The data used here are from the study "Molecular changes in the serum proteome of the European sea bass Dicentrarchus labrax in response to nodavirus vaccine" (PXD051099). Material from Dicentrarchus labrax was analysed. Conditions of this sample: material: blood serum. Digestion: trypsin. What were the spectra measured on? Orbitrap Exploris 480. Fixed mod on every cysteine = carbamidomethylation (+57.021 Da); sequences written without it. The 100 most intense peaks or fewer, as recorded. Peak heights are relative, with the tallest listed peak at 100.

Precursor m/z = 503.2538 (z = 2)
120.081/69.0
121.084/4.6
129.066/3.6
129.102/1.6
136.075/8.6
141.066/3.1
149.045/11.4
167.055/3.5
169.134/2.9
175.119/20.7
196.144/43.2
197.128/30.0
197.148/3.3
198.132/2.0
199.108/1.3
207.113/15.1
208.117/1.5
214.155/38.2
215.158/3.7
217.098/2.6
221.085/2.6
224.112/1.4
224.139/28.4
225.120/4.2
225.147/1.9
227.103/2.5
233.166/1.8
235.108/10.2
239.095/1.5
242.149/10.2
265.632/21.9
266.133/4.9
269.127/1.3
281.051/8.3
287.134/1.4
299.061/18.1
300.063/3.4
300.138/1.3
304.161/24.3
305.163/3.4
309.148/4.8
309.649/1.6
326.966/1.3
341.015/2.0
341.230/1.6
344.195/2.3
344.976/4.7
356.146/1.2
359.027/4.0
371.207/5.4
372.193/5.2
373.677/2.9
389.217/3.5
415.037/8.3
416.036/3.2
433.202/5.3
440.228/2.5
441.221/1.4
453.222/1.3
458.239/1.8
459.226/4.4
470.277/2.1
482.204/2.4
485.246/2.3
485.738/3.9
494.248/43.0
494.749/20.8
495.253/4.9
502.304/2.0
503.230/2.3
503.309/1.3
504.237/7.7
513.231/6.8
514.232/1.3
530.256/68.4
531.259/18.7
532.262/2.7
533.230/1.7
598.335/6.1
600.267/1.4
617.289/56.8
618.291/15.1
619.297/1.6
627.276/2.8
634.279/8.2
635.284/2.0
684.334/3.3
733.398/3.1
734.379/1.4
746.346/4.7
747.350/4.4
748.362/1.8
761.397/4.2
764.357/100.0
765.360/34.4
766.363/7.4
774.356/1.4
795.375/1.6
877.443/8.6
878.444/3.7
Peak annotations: y1 = 175.119, y2 = 304.161, y3 = 433.202, y4 = 530.256, y4++ = 265.632, y5 = 617.289, y5++ = 309.148, y6 = 764.357, y7 = 877.443, b2 = 242.149, b3 = 389.217, y2-NH3 = 287.134, y4-NH3 = 513.231, y5-NH3 = 600.267, y6-H2O = 746.346, y6-H2O++ = 373.677, b2-H2O = 224.139, b3-H2O = 371.207, b3-NH3 = 372.193, b4-H2O = 458.239, b4-NH3 = 459.226, b6-H2O = 684.334, a2 = 214.155, precursor-H2O++ = 494.248, PE-CO internal = 199.108, FS-CO internal = 207.113, FS-H2O internal = 217.098, PE internal = 227.103, FS internal = 235.108, PEE internal = 356.146, F immonium = 120.081, F immonium M+1 = 121.084, FS-CO internal M+1 = 208.117, a2 M+1 = 215.158, y4++ M+1 = 266.133, y2 M+1 = 305.163, y5++ M+1 = 309.649, precursor-H2O++ M+1 = 494.749, precursor-H2O++ M+2 = 495.253, y4-NH3 M+1 = 514.232, y4 M+1 = 531.259, y4 M+2 = 532.262, y5 M+1 = 618.291, y5 M+2 = 619.297, y6-H2O M+1 = 747.350, y6 M+1 = 765.360, y6 M+2 = 766.363, y7 M+1 = 878.444
Match: QLFSPEER
How sure: 0.99
Competing matches: none
Mods: none
Elemental formula: C44H68N12O15
Calculated mass: 1004.4927 Da
Precursor mass error: +0.3 ppm
Intensity explained: 74%
Bonds covered: 7 of 7
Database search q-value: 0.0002
Stretches of unproven order: none